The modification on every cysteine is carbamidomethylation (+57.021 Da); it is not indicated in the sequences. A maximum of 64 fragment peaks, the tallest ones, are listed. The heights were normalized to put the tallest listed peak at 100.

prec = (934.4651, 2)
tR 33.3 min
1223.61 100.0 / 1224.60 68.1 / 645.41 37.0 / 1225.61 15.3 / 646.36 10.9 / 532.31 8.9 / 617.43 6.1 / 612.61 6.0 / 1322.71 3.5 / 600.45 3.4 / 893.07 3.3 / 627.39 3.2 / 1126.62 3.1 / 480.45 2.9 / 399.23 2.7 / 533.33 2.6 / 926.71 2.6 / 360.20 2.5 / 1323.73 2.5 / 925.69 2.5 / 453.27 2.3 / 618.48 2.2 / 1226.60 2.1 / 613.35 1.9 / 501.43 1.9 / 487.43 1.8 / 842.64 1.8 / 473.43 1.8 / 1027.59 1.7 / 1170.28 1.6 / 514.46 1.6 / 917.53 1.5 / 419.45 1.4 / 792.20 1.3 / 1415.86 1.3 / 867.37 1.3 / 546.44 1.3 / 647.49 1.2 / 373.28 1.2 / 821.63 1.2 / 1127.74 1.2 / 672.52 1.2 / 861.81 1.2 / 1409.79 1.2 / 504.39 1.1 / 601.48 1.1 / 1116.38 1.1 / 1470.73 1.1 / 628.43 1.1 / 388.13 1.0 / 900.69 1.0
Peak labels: b_4 399.23, y_3 453.27, y_10^2 612.61, a_6 617.43, b_6-H2O 627.39, b_6-H2O iso1 628.43, b_6 645.41, b_6 iso1 646.36, precursor-H2O^2 925.69, y_9 1126.62, y_9 iso1 1127.74, y_10 1223.61, y_10 iso1 1224.60, y_11 1322.71, y_11 iso1 1323.73
Candidate: ILGDFVPPYNAEVYDR (probable, 90%)
Modifications: none; Share of listed intensity explained: 75%; Cleavages seen: 5 of 15; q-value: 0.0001; Protein's organism: Eubacterium limosum; Stretches of unproven order: I1-D4, P8-V13, Y14-R16

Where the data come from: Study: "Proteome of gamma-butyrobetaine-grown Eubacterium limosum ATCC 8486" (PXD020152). Organism of origin: Eubacterium limosum. Sample details: strain: ATCC 8486; genome: CP019962.1; material: cells; treatment: gamma-butyrobetaine as growth substrate; dose: 50 mM; medium: defined anaerobic low salt medium. The digestion used trypsin. Which instrument? Orbitrap Fusion. Fragments were measured at unit resolution, so match them within 0.5 m/z.